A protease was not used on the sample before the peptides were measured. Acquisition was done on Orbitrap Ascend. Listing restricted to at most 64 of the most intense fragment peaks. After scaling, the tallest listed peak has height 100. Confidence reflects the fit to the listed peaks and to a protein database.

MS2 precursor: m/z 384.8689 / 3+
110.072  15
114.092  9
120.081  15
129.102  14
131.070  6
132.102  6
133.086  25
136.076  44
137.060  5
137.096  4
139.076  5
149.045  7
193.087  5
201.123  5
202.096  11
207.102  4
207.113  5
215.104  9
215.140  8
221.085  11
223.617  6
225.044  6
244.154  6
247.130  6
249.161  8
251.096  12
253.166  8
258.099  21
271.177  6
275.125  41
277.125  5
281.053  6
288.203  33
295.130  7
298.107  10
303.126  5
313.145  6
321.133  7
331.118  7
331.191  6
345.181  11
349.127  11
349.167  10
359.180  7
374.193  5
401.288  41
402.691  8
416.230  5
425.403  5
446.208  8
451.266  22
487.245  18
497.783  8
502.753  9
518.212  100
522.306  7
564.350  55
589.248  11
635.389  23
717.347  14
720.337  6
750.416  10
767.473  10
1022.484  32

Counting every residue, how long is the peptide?
9 residues long.

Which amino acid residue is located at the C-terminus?
Leucine or isoleucine [L/I].

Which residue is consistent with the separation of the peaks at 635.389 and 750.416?
The step is 115.027; aspartate (D) has residue mass 115.027 and matches it.

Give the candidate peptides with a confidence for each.
HHQDAYIRI
Estimated probability: 0.99
Other contenders: -

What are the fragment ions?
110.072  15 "imm(H)"
114.092  9 "y1-H2O"
120.081  15 "?"
129.102  14 "?"
131.070  6 "?"
132.102  6 "y1"
133.086  25 "?"
136.076  44 "imm(Y)"
137.060  5 "?"
137.096  4 "?"
139.076  5 "?"
149.045  7 "?"
193.087  5 "?"
201.123  5 "?"
202.096  11 "b3++"
207.102  4 "?"
207.113  5 "?"
215.104  9 "?"
215.140  8 "?"
221.085  11 "?"
223.617  6 "?"
225.044  6 "?"
244.154  6 "?"
247.130  6 "a2"
249.161  8 "?"
251.096  12 "b4-NH3++"
253.166  8 "?"
258.099  21 "?"
271.177  6 "y2-NH3"
275.125  41 "b2"
277.125  5 "?"
281.053  6 "?"
288.203  33 "y2"
295.130  7 "b5++"
298.107  10 "?"
303.126  5 "?"
313.145  6 "?"
321.133  7 "?"
331.118  7 "?"
331.191  6 "?"
345.181  11 "?"
349.127  11 "?"
349.167  10 "?"
359.180  7 "?"
374.193  5 "?"
401.288  41 "y3"
402.691  8 "?"
416.230  5 "?"
425.403  5 "?"
446.208  8 "?"
451.266  22 "?"
487.245  18 "?"
497.783  8 "?"
502.753  9 "?"
518.212  100 "b4"
522.306  7 "?"
564.350  55 "y4"
589.248  11 "b5"
635.389  23 "y5"
717.347  14 "?"
720.337  6 "?"
750.416  10 "y6"
767.473  10 "?"
1022.484  32 "?"